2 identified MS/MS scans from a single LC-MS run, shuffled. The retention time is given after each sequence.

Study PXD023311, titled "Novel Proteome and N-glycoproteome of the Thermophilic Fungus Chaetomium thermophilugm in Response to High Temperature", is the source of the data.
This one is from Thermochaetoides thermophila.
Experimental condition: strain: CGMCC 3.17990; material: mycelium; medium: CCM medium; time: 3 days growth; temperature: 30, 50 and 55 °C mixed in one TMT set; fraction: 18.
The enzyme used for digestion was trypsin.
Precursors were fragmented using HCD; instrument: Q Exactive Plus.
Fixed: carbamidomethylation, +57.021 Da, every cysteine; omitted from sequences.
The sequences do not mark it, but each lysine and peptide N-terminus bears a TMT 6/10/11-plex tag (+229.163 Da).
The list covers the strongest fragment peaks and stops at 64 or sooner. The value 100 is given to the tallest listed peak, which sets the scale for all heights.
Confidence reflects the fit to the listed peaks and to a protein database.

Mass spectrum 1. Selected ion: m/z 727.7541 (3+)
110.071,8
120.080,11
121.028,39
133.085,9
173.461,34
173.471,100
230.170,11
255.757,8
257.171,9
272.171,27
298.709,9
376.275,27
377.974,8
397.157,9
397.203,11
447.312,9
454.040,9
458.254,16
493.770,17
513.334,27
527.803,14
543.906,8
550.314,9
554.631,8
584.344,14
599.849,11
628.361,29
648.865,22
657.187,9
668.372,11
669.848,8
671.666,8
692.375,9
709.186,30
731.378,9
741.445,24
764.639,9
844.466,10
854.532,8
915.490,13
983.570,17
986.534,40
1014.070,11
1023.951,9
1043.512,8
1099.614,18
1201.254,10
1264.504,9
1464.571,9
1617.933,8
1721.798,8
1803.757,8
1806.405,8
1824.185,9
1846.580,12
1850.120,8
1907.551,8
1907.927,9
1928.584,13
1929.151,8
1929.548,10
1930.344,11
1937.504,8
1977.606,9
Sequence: LEN(deam)GSLAAIVEIIDHK
P(correct): 0.90
Fragment ions: 110.071 is immonium H; 230.170 is cleaved tag; 257.171 is y2++; 376.275 is y1; 513.334 is y2; 628.361 is y3; 731.378 is b5; 741.445 is y4; 844.466 is b6; 854.532 is y5; 915.490 is b7; 983.570 is y6; 986.534 is b8; 1099.614 is b9
Retention time: 39.6 min

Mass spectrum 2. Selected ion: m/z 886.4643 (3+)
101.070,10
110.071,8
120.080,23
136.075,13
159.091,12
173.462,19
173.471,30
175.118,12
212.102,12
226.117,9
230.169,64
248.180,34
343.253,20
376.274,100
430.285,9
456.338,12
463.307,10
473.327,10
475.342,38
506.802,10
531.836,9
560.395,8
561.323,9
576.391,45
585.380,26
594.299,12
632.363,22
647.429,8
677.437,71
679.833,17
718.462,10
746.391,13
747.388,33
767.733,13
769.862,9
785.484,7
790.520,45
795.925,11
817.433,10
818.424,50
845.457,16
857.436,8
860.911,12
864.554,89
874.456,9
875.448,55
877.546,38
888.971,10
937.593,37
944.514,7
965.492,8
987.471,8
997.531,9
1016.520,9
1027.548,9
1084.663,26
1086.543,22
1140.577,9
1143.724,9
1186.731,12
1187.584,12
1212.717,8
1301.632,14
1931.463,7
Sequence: LSMAN(deam)AGPNTNGSQFFITTVK
P(correct): 0.90
Fragment ions: 101.070 is immonium Q; 120.080 is immonium F; 212.102 is int. PN; 226.117 is int. AGP; 230.169 is cleaved tag; 343.253 is b1; 376.274 is y1; 430.285 is b2; 475.342 is y2; 561.323 is b3; 576.391 is y3; 632.363 is b4; 677.437 is y4; 747.388 is b5; 790.520 is y5; 818.424 is b6; 857.436 is b7-H2O; 875.448 is b7; 937.593 is y6; 1084.663 is y7; 1086.543 is b9; 1187.584 is b10; 1212.717 is y8; 1301.632 is b11
Retention time: 30.6 min